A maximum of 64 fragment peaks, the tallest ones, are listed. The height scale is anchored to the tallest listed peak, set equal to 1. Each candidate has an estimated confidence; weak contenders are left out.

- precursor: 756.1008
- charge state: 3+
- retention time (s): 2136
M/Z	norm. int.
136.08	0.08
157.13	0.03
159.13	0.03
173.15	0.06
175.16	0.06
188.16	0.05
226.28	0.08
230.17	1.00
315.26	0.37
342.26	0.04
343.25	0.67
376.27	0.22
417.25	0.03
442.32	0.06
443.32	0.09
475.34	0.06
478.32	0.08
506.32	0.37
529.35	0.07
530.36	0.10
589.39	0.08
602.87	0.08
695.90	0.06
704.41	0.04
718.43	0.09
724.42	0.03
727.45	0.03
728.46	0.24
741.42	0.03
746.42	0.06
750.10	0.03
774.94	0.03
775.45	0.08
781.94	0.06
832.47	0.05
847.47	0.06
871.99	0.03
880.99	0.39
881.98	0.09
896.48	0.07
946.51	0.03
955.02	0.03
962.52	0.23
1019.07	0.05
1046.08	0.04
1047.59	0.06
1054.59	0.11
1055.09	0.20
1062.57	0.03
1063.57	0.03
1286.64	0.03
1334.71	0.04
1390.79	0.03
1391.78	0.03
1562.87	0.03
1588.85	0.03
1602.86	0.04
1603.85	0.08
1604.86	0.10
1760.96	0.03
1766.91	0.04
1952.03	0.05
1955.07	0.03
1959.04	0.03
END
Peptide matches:
  [+229.1629]-IYPTATGEK[+229.1629]EENVK[+229.1629] | 0.99
Formula: C93[13C]12H171N20[15N]3O31; Precursor mass error: -0.8 ppm; Explained intensity: 68%; Species: Homo sapiens; Measured neutral mass: 2265.281 Da; Residues the ladder does not order: G7-E8
Fragment assignments: 376.27 = y1; 475.34 = y2; 589.39 = y3; 718.43 = y4; 847.47 = y5; 602.87 = y6++; 1390.79 = y8; 695.90 = y8++; 746.42 = y9++; 1562.87 = y10; 781.94 = y10++; 832.47 = y11++; 1760.96 = y12; 880.99 = y12++; 962.52 = y13++; 343.25 = b1; 506.32 = b2; 704.41 = b4; 775.45 = b5; 1062.57 = b8; 774.94 = b10++; 896.48 = b12++; 871.99 = y12-H2O++; 315.26 = a1; 478.32 = a2; 750.10 = prec-H2O+++; 136.08 = immonium Y; 230.17 = cleaved tag; 1063.57 = b8 13C

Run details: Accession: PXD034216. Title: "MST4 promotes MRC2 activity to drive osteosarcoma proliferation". The sample material stems from Homo sapiens. Conditions of this sample: strain: SaOS-2; material: osteosarcoma cells; tmt mix: MST4 overexpression and empty vector control, three replicates each. Proteolytic enzyme: trypsin. Instrument: Orbitrap Fusion (fragmentation by HCD).